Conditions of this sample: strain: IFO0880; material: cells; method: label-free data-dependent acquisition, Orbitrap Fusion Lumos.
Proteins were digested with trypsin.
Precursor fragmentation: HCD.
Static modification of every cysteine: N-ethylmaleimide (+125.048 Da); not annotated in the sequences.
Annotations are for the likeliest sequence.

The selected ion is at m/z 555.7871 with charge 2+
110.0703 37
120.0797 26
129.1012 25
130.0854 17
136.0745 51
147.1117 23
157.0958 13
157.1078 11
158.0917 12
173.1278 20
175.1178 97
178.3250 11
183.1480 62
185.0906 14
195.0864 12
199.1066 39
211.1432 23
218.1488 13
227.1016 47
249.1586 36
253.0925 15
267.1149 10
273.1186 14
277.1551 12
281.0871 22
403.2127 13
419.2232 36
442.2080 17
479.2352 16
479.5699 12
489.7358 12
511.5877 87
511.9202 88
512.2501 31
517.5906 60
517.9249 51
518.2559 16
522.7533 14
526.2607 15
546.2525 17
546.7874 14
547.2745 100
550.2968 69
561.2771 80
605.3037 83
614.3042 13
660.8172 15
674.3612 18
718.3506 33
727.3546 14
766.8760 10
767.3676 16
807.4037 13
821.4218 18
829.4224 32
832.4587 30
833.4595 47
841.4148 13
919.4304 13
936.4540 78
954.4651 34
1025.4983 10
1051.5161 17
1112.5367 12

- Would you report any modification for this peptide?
  No modification to report.

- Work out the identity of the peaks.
  m/z 175.1178: y1 +R
m/z 550.2968: y4 +LFD
m/z 807.4037: y7 +AAD
m/z 954.4651: y8 +F
m/z 561.2771: b5
m/z 674.3612: b6 +L
m/z 821.4218: b7 +F
m/z 936.4540: b8 +D
m/z 157.1078: y1-H2O
m/z 158.0917: y1-NH3
m/z 273.1186: y2-NH3
m/z 718.3506: y6-H2O
m/z 919.4304: b8-NH3
m/z 546.7874: precursor-H2O++
m/z 547.2745: precursor-NH3++
m/z 120.0797: Imm-F

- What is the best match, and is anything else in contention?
  - RFAADLFDR: secure

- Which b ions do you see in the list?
  b5, b6, b7 and b8.